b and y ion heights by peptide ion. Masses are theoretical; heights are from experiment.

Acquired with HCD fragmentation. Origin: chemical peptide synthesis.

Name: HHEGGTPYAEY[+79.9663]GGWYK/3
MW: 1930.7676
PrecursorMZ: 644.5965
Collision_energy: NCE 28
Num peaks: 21
147.11 39 y1
275.13 25 b2
310.13 7 b6++
310.18 19 y2
358.66 26 b7++
440.19 32 b8++
475.71 10 b9++
491.69 6 y7++
496.26 9 y3
518.21 7 b5
527.21 27 y8++
540.23 7 b10++
610.30 36 y5
619.26 89 b6
657.27 78 y10++
853.33 78 y6
879.37 43 b8
950.41 10 b9
982.37 60 y7
1053.41 100 y8
1216.47 36 y9

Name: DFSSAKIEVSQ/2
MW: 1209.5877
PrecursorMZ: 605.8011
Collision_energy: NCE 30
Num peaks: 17
147.08 100 y1
234.11 96 y2
263.10 40 b2
333.18 5 y3
350.13 9 b3
462.22 3 y4
508.20 7 b5
575.30 3 y5
636.30 4 b6
703.40 16 y6
749.38 12 b7
774.44 10 y7
861.47 18 y8
878.43 21 b8
948.50 38 y9
977.49 18 b9
1064.53 6 b10

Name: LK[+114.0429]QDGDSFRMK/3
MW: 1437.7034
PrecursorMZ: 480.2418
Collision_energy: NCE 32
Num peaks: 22
147.11 37 y1
278.15 13 y2
291.17 11 y4++
300.16 4 b4++
334.68 93 y5++
356.23 18 b2
392.19 13 y6++
420.71 40 y7++
434.25 31 y3
478.22 26 y8++
484.29 9 b3
542.25 59 y9++
581.32 59 y4
599.31 11 b4
656.34 6 b5
663.32 78 y10++
668.35 100 y5
771.36 8 b6
783.38 28 y6
840.40 46 y7
955.43 49 y8
1083.49 18 y9

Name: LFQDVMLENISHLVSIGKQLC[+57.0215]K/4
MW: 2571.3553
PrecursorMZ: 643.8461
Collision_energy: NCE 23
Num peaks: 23
261.16 38 b2
389.22 7 b3
504.25 3 b4
532.97 3 y14+++
573.34 1 y10++
575.98 4 y15+++
603.31 6 b5
613.68 7 y16+++
641.87 3 y11++
657.36 21 y17+++
685.38 8 y12++
690.38 8 y18+++
728.72 31 y19+++
733.40 1 y6
741.93 3 y13++
771.41 100 y20+++
798.95 4 y14++
809.42 3 b21+++
820.43 21 b14++
863.47 11 y15++
920.01 7 y16++
985.53 6 y17++
1035.07 3 y18++

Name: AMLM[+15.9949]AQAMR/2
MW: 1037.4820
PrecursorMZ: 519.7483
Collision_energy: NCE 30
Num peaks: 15
175.12 20 y1
203.08 71 b2
306.16 8 y2
316.17 28 b3
362.17 12 y6++
377.20 20 y3
418.71 47 y7++
463.20 7 b4
484.23 8 y8++
505.26 29 y4
534.24 3 b5
576.29 100 y5
723.33 82 y6
836.41 61 y7
967.45 2 y8

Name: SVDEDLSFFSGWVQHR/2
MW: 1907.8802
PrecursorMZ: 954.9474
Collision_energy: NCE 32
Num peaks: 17
175.12 32 y1
187.11 15 b2
302.13 16 b3
312.18 21 y2
440.24 18 y3
539.30 14 y4
546.20 21 b5
725.38 14 y5
746.32 7 b7
782.41 34 y6
869.44 61 y7
1016.51 73 y8
1163.57 61 y9
1250.61 100 y10
1363.69 33 y11
1478.72 14 y12
1722.79 9 y14